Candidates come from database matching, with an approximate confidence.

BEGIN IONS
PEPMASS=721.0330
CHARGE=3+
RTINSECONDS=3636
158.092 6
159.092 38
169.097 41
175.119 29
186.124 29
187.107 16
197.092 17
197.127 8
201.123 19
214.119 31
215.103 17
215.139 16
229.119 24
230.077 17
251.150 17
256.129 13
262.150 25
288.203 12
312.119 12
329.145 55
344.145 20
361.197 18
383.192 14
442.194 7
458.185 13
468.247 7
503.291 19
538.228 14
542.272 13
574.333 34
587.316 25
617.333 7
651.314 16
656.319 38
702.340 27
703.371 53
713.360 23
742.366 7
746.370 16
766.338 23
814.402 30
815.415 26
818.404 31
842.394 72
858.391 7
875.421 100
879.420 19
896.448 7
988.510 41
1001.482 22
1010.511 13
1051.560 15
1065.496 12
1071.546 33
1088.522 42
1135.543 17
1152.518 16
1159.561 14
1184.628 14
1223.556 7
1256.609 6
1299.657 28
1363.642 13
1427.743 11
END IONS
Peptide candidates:
* VNDVEIKDIM[+15.9949]IGDEASQLR [confident]
Formula: C90H153N25O34S; Calculated monoisotopic mass: 2160.0732 Da; Precursor error: +1.8 ppm; Share of listed intensity explained: 45%; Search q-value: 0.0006; Neutral mass: 2160.077 Da; Order taken from the database: V1-N2, V4-I6, D8-I9, S16-Q17
Fragment annotation:
158.09 → y1-NH3
175.12 → y1
186.12 → a2
197.09 → b2-NH3
214.12 → b2
288.20 → y2
312.12 → b3-NH3
329.15 → b3
344.15 → internal DVE
458.19 → internal NDVE
503.29 → y4
574.33 → y5
703.37 → y6
746.37 → y13 2+
818.40 → y7
858.39 → y8-NH3
875.42 → y8
896.45 → b8-NH3
988.51 → y9
1071.55 → y10-CH4SO
1135.54 → y10
1184.63 → y11-CH4SO
1299.66 → y12-CH4SO
1363.64 → y12
1427.74 → y13-CH4SO
Probably mixed in: HLQYGGWPASGEIDIM[+15.9949]ESR [z=3] - b2 251.15, y2 262.15, y4 538.23, b4 542.27, y5 651.31, b6 656.32, y6 766.34, b7 842.39, y7 879.42, y10 1152.52, y11 1223.56

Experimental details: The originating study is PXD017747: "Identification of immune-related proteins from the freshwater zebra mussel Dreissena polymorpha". The specimen is from Dreissena polymorpha. Proteins were subjected to digestion with trypsin. The instrument was Q Exactive HF.